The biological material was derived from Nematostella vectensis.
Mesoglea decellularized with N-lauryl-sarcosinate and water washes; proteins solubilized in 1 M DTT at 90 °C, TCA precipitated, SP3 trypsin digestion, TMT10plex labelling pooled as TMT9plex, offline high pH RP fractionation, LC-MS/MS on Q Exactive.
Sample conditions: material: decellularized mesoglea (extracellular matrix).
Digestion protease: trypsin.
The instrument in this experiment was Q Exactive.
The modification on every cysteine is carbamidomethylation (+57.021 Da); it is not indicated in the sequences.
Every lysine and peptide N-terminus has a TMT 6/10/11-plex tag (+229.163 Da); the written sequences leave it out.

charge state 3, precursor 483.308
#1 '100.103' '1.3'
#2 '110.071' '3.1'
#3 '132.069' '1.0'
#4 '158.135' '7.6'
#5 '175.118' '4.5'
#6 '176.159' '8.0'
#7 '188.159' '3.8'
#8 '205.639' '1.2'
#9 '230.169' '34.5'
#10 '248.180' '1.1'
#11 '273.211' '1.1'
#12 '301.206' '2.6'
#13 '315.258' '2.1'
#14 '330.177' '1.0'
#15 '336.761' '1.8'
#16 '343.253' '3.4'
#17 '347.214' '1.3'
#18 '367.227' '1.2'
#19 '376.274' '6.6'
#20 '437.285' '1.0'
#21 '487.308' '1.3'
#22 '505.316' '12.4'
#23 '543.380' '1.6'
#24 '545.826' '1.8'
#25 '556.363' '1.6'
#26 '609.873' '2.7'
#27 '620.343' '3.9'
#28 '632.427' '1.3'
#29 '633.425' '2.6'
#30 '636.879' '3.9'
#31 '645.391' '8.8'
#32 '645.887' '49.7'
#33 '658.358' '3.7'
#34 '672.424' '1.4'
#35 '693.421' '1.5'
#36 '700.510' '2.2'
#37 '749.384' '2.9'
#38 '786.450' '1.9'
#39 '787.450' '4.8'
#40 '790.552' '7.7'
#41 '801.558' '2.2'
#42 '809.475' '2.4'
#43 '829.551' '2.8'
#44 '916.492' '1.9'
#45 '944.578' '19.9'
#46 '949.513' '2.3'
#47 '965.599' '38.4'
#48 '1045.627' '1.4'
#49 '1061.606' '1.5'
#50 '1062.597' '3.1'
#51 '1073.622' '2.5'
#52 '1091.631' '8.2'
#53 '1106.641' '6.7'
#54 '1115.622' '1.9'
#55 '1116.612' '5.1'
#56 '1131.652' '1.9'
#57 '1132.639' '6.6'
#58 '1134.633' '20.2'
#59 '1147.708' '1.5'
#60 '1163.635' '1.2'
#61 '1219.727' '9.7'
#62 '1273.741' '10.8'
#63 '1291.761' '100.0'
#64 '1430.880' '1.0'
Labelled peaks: 376.274 y1 +K, 790.552 y3 +GK, 1147.708 y6 +LED, 301.206 b1 +A, 658.358 b4 +LED, 273.211 a1, 230.169 cleaved tag
Top hit: ALEDGKK, probability 0.70